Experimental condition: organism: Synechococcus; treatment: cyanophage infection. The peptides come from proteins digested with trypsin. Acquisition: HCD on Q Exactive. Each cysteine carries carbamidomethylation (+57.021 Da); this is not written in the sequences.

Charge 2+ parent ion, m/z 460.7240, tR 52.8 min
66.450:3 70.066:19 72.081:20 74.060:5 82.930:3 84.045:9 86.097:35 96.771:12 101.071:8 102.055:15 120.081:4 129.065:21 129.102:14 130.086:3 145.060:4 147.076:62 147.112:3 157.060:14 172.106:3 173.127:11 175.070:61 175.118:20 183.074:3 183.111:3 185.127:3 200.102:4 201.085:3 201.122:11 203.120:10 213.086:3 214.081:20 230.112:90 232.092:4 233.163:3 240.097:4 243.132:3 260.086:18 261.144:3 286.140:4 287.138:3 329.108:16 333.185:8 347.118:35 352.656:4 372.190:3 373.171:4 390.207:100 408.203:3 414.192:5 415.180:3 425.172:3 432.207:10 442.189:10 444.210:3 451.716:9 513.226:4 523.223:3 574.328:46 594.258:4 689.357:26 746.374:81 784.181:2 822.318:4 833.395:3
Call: SSGDLAGSAR (near certain, 99%)
Mods: none; Chemical formula: C35H61N13O16; Calculated mass: 919.4359 Da; Mass error: -2.7 ppm; Bonds covered: 6 of 9; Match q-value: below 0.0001
Annotation: 175.118 y1 +R; 333.185 y3 +SA; 390.207 y4 +G; 574.328 y6 +LA; 689.357 y7 +D; 746.374 y8 +G; 175.070 b2 +SS; 232.092 b3 +G; 347.118 b4 +D; 408.203 y9-H2O^2; 157.060 b2-H2O; 214.081 b3-H2O; 329.108 b4-H2O; 442.189 b5-H2O; 513.226 b6-H2O; 147.076 a2; 451.716 p-H2O^2; 101.071 internal-AG-CO; 129.065 internal-AG; 145.060 internal-SG; 185.127 internal-LA; 260.086 internal-SGD; 286.140 internal-GDL; 373.171 internal-SGDL; 86.097 imm. L/I